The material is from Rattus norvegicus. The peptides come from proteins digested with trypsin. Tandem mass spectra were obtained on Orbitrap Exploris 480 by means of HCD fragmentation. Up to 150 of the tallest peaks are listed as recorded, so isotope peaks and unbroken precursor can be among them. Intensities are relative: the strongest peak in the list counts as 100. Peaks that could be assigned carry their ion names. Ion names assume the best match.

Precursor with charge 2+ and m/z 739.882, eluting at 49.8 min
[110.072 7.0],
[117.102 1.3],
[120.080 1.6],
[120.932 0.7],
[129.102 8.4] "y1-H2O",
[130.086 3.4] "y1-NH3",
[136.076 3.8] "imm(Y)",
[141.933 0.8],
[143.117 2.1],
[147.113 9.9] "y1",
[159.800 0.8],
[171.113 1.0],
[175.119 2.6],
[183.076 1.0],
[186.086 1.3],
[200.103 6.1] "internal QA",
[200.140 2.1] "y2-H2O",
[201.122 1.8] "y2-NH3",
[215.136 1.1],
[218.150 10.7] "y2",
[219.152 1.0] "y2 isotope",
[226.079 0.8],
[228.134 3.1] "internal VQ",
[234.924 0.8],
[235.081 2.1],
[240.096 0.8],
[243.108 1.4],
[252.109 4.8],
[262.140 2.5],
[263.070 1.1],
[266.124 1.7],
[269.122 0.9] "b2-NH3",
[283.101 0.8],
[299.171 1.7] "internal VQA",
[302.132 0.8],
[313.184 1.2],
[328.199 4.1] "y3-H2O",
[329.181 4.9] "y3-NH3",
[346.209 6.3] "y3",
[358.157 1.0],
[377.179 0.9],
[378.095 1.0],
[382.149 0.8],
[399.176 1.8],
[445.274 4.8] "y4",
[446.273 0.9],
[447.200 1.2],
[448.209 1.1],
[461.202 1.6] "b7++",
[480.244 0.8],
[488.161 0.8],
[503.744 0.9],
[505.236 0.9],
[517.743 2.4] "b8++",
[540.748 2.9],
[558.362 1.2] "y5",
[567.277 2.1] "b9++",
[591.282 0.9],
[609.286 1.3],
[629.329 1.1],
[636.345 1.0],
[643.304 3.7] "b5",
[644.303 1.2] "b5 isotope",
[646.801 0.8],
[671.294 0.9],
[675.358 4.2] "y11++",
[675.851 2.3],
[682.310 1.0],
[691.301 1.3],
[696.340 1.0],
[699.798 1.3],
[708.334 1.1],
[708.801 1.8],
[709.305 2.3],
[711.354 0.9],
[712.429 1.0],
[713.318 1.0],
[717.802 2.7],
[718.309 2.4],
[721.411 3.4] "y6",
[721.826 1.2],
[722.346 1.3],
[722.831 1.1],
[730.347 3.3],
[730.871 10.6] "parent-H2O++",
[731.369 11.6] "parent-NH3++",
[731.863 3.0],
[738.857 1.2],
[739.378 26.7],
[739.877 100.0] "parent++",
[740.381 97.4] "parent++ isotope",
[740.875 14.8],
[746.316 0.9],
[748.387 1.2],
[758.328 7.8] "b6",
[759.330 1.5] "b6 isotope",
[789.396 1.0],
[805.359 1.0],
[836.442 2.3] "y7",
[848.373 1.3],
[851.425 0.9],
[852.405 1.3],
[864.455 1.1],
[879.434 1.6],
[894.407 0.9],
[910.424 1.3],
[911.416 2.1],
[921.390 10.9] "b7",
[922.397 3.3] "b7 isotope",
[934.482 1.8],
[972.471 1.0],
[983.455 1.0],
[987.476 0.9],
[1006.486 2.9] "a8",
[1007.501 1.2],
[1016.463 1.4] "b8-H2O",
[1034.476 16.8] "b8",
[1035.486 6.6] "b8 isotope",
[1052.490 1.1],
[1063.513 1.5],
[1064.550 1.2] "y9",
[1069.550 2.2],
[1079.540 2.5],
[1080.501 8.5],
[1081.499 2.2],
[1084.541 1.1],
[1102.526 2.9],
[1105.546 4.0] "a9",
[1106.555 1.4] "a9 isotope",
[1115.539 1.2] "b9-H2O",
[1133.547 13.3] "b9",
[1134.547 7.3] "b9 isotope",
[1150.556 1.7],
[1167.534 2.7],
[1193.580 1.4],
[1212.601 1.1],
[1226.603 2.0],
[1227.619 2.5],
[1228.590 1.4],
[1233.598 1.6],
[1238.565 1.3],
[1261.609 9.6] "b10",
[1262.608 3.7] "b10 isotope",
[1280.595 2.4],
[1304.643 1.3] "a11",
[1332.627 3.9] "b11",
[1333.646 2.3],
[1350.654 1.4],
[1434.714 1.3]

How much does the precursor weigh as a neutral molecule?
1477.749 Da, obtained as 2 × (m/z − 1.00728).

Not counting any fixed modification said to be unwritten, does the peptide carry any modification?
Negative.

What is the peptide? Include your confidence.
EREIDDYIVQAK
Assignment confidence: very strong
Next best: none